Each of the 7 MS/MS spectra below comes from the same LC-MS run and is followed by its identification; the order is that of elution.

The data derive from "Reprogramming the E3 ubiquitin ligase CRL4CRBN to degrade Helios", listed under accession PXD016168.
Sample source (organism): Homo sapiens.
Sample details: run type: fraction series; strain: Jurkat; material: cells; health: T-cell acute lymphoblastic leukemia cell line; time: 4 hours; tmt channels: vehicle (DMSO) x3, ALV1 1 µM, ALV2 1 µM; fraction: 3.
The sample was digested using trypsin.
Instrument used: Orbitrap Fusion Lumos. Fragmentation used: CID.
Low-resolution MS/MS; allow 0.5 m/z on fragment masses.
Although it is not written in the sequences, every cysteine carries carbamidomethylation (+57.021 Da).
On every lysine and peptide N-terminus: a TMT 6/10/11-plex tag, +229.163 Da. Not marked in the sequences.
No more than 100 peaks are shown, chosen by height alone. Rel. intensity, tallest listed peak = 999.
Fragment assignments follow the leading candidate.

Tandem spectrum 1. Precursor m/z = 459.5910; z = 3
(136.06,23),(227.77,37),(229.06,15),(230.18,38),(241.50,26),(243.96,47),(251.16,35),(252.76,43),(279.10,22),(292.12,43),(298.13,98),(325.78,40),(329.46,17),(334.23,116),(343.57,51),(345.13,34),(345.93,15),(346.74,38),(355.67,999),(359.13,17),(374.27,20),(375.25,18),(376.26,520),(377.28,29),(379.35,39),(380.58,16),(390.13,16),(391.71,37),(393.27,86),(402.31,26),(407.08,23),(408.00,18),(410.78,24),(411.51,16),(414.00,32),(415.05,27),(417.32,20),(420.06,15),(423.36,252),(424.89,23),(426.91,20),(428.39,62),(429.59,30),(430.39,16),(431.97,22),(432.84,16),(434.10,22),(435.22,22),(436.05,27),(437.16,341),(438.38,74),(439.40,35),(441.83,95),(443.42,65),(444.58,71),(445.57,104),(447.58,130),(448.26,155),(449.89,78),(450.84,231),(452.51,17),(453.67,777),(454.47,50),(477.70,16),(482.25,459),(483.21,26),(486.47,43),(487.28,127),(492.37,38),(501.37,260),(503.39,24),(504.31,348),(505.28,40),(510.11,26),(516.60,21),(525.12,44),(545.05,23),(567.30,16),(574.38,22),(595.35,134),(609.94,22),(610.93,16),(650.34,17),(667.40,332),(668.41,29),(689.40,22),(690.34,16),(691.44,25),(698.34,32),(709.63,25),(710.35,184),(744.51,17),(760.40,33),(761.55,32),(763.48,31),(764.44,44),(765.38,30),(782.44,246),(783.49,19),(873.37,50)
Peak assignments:
m/z 376.26: y1
m/z 504.31: y2
m/z 667.40: y3
m/z 334.23: y3²⁺
m/z 782.44: y4
m/z 391.71: y4²⁺
m/z 448.26: y5²⁺
m/z 482.25: b2
m/z 595.35: b3
m/z 298.13: b3²⁺
m/z 710.35: b4
m/z 355.67: b4²⁺
m/z 873.37: b5
m/z 437.16: b5²⁺
m/z 501.37: b6²⁺
m/z 487.28: y2-NH3
m/z 453.67: precursor-H2O³⁺
m/z 136.06: imm(Y)
m/z 377.28: y1 13C
m/z 483.21: b2 13C
m/z 505.28: y2 13C
m/z 668.41: y3 13C
m/z 783.49: y4 13C
Leading candidate: DHIDYQK (prob. 0.99)
Share of listed intensity explained: 64%
Cleavages seen: 5 of 6
Taxon: Homo sapiens
Precursor neutral mass: 1375.751 Da

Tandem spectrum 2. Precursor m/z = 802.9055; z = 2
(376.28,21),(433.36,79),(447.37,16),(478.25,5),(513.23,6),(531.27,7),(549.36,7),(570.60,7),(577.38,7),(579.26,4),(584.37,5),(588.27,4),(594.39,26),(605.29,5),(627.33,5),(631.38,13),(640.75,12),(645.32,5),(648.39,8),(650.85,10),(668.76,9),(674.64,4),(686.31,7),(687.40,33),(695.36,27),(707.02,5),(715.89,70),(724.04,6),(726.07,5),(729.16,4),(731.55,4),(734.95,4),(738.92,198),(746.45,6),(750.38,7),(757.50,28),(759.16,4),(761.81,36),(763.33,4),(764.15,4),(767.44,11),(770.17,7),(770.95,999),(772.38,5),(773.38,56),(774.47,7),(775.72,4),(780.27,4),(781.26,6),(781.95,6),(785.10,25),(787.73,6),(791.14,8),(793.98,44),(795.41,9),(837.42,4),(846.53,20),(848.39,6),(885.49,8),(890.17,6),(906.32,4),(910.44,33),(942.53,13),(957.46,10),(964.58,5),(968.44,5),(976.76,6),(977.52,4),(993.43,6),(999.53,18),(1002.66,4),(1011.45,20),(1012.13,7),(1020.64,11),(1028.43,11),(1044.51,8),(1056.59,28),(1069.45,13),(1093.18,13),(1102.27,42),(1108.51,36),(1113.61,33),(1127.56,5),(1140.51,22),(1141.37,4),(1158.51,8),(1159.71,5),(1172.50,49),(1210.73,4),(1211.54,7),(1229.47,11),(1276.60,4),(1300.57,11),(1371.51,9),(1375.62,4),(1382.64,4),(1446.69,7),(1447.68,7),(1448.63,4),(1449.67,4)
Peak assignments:
m/z 376.28: y1
m/z 433.36: y2
m/z 695.36: y4
m/z 910.44: b6
m/z 1172.50: b8
m/z 1011.45: y7-NH3
m/z 793.98: precursor-H2O²⁺
Leading candidate: TM[+15.9949]VAFDM[+15.9949]DGK (prob. 0.90)
Share of listed intensity explained: 11%
Cleavages seen: 3 of 9
Taxon: Homo sapiens
Precursor neutral mass: 1603.796 Da

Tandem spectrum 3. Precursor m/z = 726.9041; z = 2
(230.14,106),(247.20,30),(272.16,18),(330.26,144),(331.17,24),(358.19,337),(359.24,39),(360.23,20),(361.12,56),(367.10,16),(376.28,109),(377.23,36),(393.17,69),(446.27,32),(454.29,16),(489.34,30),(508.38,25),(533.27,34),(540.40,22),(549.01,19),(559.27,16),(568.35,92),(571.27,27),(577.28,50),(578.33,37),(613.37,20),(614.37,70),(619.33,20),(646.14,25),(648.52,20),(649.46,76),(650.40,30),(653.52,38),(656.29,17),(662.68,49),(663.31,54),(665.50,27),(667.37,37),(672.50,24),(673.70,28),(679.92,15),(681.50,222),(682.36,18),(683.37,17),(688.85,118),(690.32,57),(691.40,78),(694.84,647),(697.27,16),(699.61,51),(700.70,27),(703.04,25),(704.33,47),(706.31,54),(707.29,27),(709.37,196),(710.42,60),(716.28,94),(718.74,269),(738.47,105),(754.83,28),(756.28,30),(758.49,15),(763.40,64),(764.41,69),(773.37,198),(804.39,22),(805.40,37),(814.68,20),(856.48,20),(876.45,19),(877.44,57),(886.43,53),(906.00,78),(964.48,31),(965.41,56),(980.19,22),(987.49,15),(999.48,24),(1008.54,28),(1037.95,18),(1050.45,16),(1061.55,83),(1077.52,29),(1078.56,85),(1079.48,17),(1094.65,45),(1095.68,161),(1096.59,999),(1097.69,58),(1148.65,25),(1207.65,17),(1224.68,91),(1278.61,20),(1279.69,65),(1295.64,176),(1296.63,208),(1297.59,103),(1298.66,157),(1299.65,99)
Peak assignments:
m/z 376.28: y1
m/z 489.34: y2
m/z 649.46: y3
m/z 763.40: y4
m/z 1094.65: y7
m/z 446.27: b2
m/z 577.28: b3
m/z 690.32: b4
m/z 804.39: b5
m/z 964.48: b6
m/z 358.19: y1-H2O
m/z 672.50: b4-H2O
m/z 718.74: precursor-NH3²⁺
m/z 377.23: y1 13C
m/z 650.40: y3 13C
Leading candidate: ESMINCIK (prob. 0.90)
Share of listed intensity explained: 16%
Cleavages seen: 7 of 7
Taxon: Homo sapiens
Precursor neutral mass: 1451.794 Da

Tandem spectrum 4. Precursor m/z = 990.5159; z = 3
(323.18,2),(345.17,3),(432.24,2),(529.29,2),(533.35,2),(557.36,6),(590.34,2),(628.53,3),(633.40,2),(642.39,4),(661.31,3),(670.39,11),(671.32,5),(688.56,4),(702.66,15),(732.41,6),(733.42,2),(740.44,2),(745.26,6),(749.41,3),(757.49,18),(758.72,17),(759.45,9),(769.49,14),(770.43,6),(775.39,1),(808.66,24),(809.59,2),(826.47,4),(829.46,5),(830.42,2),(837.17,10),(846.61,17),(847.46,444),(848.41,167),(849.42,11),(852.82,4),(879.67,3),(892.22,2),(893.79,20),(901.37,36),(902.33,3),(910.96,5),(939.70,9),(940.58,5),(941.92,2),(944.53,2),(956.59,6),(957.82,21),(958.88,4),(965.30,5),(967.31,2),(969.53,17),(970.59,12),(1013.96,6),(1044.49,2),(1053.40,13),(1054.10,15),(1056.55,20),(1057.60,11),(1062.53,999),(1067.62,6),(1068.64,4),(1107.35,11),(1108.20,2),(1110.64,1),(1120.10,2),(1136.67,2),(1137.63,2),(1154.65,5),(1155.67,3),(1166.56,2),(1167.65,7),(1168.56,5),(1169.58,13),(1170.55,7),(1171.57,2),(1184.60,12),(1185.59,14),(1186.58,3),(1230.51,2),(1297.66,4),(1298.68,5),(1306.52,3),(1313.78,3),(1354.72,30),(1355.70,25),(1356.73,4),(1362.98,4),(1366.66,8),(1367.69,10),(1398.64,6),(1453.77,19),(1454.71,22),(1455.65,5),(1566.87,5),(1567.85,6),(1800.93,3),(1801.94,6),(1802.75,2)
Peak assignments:
m/z 1056.55: y10
m/z 1354.72: y13
m/z 901.37: y17²⁺
m/z 1062.53: y20²⁺
m/z 847.46: b7
m/z 808.66: b14²⁺
m/z 957.82: b17²⁺
m/z 848.41: b7 13C
m/z 1057.60: y10 13C
m/z 1355.70: y13 13C
Leading candidate: DSTGAADPPQPHIVGIQSPDQQAALAR (prob. 0.90)
Share of listed intensity explained: 76%
Cleavages seen: 4 of 26
Taxon: Homo sapiens
Precursor neutral mass: 2968.526 Da

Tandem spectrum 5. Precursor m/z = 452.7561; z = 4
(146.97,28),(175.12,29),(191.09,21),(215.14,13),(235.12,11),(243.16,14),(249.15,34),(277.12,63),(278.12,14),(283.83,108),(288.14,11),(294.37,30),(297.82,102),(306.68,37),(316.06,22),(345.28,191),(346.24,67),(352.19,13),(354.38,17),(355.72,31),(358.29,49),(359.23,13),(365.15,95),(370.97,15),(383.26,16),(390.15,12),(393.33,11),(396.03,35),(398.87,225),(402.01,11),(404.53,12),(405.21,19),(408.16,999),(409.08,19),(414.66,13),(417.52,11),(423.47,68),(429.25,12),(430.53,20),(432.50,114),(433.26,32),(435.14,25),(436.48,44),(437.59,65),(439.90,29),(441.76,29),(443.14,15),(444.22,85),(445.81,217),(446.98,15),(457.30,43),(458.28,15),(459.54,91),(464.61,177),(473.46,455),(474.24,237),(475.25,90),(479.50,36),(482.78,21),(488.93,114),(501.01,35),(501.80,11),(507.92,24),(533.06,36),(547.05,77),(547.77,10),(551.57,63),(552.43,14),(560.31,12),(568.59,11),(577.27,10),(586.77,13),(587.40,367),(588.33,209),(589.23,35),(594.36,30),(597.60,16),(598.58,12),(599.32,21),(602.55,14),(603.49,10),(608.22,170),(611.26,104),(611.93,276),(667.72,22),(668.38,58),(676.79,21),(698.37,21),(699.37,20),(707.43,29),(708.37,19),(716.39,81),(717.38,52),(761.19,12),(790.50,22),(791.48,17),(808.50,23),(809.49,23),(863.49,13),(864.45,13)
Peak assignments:
m/z 175.12: y1
m/z 345.28: y3
m/z 587.40: y5
m/z 716.39: y6
m/z 432.50: y7²⁺
m/z 501.01: y8²⁺
m/z 608.22: y10²⁺
m/z 358.29: b1
m/z 594.36: b3
m/z 297.82: b3²⁺
m/z 707.43: b4
m/z 808.50: b5
m/z 473.46: b6²⁺
m/z 547.05: b7²⁺
m/z 365.15: b7³⁺
m/z 611.26: b8²⁺
m/z 408.16: b8³⁺
m/z 488.93: b10³⁺
m/z 790.50: b5-H2O
m/z 359.23: b1 13C
Leading candidate: QVHLTHFELEGLR (prob. 0.99)
Share of listed intensity explained: 48%
Cleavages seen: 9 of 12
Taxon: Homo sapiens
Precursor neutral mass: 1806.995 Da

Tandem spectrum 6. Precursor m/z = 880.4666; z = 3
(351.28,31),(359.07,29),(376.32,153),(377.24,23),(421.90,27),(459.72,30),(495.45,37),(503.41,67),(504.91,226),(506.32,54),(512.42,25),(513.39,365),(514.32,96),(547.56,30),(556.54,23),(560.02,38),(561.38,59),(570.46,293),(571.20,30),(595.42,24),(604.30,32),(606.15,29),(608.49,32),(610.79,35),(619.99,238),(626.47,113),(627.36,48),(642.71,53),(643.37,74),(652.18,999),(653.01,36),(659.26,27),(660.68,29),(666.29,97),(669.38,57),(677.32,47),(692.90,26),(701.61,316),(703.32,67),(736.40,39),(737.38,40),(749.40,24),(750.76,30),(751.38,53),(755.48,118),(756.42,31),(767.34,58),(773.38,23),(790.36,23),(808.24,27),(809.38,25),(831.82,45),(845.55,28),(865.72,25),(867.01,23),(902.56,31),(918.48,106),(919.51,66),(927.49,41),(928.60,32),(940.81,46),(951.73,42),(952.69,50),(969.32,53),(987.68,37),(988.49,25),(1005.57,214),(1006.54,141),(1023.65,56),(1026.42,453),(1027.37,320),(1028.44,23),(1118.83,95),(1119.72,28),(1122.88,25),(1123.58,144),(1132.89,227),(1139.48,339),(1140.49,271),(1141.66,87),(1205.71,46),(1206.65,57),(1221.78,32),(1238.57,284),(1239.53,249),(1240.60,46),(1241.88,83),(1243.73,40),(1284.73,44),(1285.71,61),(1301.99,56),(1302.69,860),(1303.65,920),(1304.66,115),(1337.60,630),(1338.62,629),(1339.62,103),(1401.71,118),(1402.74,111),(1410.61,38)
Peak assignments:
m/z 376.32: y1
m/z 513.39: y2
m/z 626.47: y3
m/z 755.48: y4
m/z 918.48: y5
m/z 1005.57: y6
m/z 1205.71: y8
m/z 1302.69: y9
m/z 652.18: y9²⁺
m/z 1401.71: y10
m/z 701.61: y10²⁺
m/z 506.32: b2
m/z 666.29: b3
m/z 767.34: b4
m/z 969.32: b6
m/z 1026.42: b7
m/z 1139.48: b8
m/z 570.46: b8²⁺
m/z 1238.57: b9
m/z 619.99: b9²⁺
m/z 1337.60: b10
m/z 1132.89: b18²⁺
m/z 1123.58: b18-H2O²⁺
m/z 377.24: y1 13C
m/z 514.32: y2 13C
m/z 627.36: y3 13C
m/z 756.42: y4 13C
m/z 919.51: y5 13C
m/z 1006.54: y6 13C
m/z 1027.37: b7 13C
m/z 1140.49: b8 13C
m/z 1239.53: b9 13C
m/z 1338.62: b10 13C
m/z 1402.74: y10 13C
Leading candidate: EFCTDSGLVVPSISYELHK (prob. 0.99)
Share of listed intensity explained: 68%
Cleavages seen: 15 of 18
Taxon: Homo sapiens
Precursor neutral mass: 2638.378 Da

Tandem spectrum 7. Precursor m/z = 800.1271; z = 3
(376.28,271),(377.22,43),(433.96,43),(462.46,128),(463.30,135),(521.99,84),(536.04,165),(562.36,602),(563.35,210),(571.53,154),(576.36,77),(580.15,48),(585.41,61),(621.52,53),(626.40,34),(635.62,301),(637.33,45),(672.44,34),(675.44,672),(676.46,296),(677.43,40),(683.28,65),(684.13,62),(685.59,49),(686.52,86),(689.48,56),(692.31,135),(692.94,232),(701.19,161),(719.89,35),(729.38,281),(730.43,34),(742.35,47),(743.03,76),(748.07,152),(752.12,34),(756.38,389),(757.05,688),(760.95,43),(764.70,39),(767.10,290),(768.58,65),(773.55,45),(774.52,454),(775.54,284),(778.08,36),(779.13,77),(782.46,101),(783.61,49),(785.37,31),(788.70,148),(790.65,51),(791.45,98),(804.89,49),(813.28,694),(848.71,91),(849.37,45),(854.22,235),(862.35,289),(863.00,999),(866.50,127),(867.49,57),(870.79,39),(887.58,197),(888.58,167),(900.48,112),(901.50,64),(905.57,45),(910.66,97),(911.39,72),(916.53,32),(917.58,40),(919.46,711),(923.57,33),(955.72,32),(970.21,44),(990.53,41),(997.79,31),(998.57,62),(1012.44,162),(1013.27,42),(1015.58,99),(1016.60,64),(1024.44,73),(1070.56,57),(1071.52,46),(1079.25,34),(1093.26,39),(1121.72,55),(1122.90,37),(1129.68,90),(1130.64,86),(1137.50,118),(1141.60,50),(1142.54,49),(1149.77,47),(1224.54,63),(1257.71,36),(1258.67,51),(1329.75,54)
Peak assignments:
m/z 376.28: y1
m/z 562.36: y2
m/z 675.44: y3
m/z 774.52: y4
m/z 887.58: y5
m/z 1015.58: y6
m/z 1129.68: y7
m/z 1257.71: y8
m/z 767.10: y11²⁺
m/z 585.41: b3
m/z 672.44: b4
m/z 729.38: b5
m/z 866.50: b6
m/z 923.57: b7
m/z 462.46: b7²⁺
m/z 1070.56: b8
m/z 536.04: b8²⁺
m/z 1141.60: b9
m/z 571.53: b9²⁺
m/z 635.62: b10²⁺
m/z 692.31: b11²⁺
m/z 756.38: b12²⁺
m/z 813.28: b13²⁺
m/z 862.35: b14²⁺
m/z 919.46: b15²⁺
m/z 377.22: y1 13C
m/z 563.35: y2 13C
m/z 676.46: y3 13C
m/z 730.43: b5 13C
m/z 775.54: y4 13C
m/z 867.49: b6 13C
m/z 1016.60: y6 13C
m/z 1071.52: b8 13C
Leading candidate: ELISGHGFAQNQLVIWK (prob. 0.99)
Share of listed intensity explained: 54%
Cleavages seen: 14 of 16
Taxon: Homo sapiens
Precursor neutral mass: 2397.359 Da